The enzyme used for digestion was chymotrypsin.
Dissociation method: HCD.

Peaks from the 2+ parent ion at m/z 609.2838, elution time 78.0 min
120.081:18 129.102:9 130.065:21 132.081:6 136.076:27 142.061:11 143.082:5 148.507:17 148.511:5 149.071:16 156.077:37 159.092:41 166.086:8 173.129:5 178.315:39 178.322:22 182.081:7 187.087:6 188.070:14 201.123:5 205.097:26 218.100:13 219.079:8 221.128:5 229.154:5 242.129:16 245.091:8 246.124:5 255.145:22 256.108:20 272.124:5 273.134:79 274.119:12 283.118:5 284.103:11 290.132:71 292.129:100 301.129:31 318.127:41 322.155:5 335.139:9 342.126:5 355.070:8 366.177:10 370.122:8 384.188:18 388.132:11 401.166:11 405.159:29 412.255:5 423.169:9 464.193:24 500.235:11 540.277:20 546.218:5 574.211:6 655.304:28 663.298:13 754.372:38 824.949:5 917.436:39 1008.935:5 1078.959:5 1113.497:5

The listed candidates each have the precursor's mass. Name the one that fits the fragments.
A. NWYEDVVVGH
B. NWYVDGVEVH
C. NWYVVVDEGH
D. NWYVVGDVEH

Option: B; peptide: NWYVDGVEVH. Looking at matched b and y ions, we get 5 for A, 9 for B, 6 for C and 7 for D.

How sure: 99%
Fragment matches: imm(Y) 136.076; y(1) 156.077; imm(W) 159.092; y(2) 255.145; internal-VDG 272.124; a(2) 273.134; b(2)-H2O 283.118; b(2)-NH3 284.103; b(2) 301.129; y(3)-H2O 366.177; y(3) 384.188; internal-DGVE 401.166; b(3) 464.193; y(5) 540.277; y(6) 655.304; y(7) 754.372; y(8) 917.436